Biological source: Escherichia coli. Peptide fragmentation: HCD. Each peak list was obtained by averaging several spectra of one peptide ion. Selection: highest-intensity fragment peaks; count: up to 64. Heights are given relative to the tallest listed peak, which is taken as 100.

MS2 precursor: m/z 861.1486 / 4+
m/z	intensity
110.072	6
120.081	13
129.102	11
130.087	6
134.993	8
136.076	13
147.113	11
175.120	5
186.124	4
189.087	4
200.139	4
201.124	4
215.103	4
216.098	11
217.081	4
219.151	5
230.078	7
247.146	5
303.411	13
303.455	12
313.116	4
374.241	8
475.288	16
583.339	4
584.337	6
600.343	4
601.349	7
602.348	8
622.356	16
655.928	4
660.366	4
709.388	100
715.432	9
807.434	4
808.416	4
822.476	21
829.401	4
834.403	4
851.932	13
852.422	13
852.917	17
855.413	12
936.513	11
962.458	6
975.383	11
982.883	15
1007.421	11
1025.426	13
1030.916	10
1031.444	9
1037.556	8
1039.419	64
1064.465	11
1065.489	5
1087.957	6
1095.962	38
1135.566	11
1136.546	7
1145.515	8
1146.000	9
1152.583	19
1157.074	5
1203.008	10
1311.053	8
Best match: NDYDQTHTPM[+15.9949]FHQM[+15.9949]EGLIVDTNISFTNLK
Probability correct: 99%
Competing matches: none found
Modified residues: oxidation on M10 and oxidation on M14; Formula: C149H225N39O51S2; Calculated mass: 3440.5653 Da; Bonds covered: 14 of 28; From protein: Phenylalanine--tRNA ligase alpha subunit (pheS, P08312); Stretches of unproven order: N1-D2, Y3-T8, P9-G16, N27-L28
Ions assigned: [(110.072, "imm H"), (120.081, "imm F"), (129.102, "y1-18"), (130.087, "y1-17"), (136.076, "imm Y"), (147.113, "y1"), (189.087, "int. DT-28"), (201.124, "int. IS"), (215.103, "int. VD"), (216.098, "int. TN"), (217.081, "int. DT"), (230.078, "b2"), (374.241, "y3"), (475.288, "y4"), (622.356, "y5"), (709.388, "y6"), (822.476, "y7"), (936.513, "y8"), (975.383, "b8"), (982.883, "b16^2+"), (1030.916, "b17-17^2+"), (1037.556, "y9"), (1039.419, "b17^2+"), (1095.962, "b18^2+"), (1135.566, "y10-17"), (1145.515, "b19^2+"), (1146.000, "b19^2+ 13C"), (1152.583, "y10"), (1203.008, "b20^2+")]